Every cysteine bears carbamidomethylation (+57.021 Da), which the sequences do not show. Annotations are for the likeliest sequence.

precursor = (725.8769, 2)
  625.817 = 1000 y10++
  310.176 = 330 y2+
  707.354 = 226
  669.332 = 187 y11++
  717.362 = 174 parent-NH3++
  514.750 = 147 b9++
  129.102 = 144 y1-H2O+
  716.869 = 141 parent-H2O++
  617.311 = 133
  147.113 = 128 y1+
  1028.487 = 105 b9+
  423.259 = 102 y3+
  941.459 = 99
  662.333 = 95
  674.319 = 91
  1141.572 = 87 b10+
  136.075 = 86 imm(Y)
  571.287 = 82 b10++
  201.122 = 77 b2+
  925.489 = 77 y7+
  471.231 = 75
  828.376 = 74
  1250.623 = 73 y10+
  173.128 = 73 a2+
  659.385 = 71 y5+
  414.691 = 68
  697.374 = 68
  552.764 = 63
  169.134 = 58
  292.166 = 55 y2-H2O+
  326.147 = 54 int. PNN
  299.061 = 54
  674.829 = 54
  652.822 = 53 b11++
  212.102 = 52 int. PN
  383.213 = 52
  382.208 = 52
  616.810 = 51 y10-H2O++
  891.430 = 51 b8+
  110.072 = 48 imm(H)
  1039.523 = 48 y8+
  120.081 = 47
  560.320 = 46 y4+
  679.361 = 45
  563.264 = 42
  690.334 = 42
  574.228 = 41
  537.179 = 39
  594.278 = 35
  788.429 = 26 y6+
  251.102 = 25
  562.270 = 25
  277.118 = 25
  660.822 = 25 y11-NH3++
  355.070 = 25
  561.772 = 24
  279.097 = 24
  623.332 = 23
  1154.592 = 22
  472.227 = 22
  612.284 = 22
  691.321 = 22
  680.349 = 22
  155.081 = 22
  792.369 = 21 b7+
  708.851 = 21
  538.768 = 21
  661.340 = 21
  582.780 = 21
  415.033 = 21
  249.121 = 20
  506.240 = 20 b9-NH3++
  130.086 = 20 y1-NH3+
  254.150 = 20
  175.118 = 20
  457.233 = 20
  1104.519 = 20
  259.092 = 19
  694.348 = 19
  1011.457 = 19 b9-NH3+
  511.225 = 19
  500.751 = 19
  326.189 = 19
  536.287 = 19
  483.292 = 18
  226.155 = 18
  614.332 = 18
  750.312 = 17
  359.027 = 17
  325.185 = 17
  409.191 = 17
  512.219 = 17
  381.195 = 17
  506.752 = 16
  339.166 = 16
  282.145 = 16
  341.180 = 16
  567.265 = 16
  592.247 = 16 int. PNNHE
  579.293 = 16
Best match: LSPNNHEVHIYK
P(correct): 99%
Modifications: none; Elemental formula: C65H99N19O19; Calculated monoisotopic mass: 1449.7365 Da; Intensity explained: 60%; Bonds covered: 10 of 11

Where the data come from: The sample was sourced from Homo sapiens. How were the ions fragmented? By HCD.